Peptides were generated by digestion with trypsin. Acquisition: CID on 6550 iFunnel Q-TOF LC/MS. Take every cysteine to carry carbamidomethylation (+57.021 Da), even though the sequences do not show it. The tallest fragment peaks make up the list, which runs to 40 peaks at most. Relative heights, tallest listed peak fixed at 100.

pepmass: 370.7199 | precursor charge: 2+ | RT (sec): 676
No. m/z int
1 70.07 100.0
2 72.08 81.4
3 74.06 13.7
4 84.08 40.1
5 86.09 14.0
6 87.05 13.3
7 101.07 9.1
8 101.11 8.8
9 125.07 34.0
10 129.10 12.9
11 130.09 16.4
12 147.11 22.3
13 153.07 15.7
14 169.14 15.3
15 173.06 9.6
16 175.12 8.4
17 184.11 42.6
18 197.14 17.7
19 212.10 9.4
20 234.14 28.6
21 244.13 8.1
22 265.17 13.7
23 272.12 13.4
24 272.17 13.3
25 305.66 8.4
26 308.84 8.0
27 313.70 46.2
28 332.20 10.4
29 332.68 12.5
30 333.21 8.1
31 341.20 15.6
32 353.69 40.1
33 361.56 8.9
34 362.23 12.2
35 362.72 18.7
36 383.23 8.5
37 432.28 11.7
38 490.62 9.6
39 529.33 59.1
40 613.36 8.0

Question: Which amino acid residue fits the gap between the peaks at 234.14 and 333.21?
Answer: Here the gap is 99.07, a match for valine (V) with its residue mass of 99.07.

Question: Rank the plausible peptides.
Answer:
* NPPVVSK (99%)

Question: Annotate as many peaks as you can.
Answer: 70.07 imm(P); 72.08 imm(V); 84.08 imm(K-NH3); 87.05 a1; 101.11 imm(K); 129.10 y1-H2O; 130.09 y1-NH3; 147.11 y1; 184.11 a2; 212.10 b2; 234.14 y2; 265.17 y5 2+; 313.70 y6 2+; 333.21 y3; 383.23 PVVS internal; 432.28 y4; 529.33 y5